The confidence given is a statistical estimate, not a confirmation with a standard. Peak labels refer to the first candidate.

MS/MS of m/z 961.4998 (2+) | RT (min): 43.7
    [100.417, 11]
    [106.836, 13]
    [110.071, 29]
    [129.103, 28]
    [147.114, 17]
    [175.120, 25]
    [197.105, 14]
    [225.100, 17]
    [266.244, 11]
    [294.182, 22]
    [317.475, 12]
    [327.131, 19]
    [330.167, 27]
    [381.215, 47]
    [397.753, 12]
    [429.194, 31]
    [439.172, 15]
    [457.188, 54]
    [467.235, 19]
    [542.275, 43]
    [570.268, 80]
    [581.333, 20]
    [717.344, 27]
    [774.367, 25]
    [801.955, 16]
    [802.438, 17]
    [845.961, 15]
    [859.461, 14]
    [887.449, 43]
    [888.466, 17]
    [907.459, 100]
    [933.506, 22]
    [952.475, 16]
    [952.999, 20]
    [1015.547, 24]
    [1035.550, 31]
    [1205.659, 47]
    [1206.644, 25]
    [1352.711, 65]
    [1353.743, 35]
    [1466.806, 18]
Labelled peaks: 147.114 = y1 | 294.182 = y2 | 381.215 = y3 | 581.333 = y5 | 907.459 = y8 | 1035.550 = y9 | 1205.659 = y11 | 1352.711 = y12 | 457.188 = b4 | 570.268 = b5 | 717.344 = b6 | 774.367 = b7 | 887.449 = b8 | 1015.547 = b9 | 129.103 = y1-H2O | 439.172 = b4-H2O | 429.194 = a4 | 542.275 = a5 | 952.999 = precursor-NH3²⁺ | 197.105 = int(SH-CO) | 225.100 = int(SH) | 327.131 = int(PND) | 110.071 = H immonium
Leading candidate: MTSHLFGLKPNDTVSFK
Reliability: very high, 99%
Formula: C87H136N22O25S | Explained intensity: 72% | Backbone bonds with an ion: 10 of 16 | From protein: NADH-cytochrome b5 reductase 2 (MCR1, P36060) | Species: Saccharomyces cerevisiae | Observed mass: 1920.985 Da | Order not shown by the fragments: M1-H4, P10-D12, T13-V14

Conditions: The material is from Saccharomyces cerevisiae. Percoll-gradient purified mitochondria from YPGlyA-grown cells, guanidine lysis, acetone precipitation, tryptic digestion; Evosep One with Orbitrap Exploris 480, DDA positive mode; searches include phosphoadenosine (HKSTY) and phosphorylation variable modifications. Experimental condition: material: mitochondria; genotype: wild type; method: Orbitrap Exploris 480, DDA positive mode. The proteins underwent trypsin digestion. Fragment ions were generated by HCD.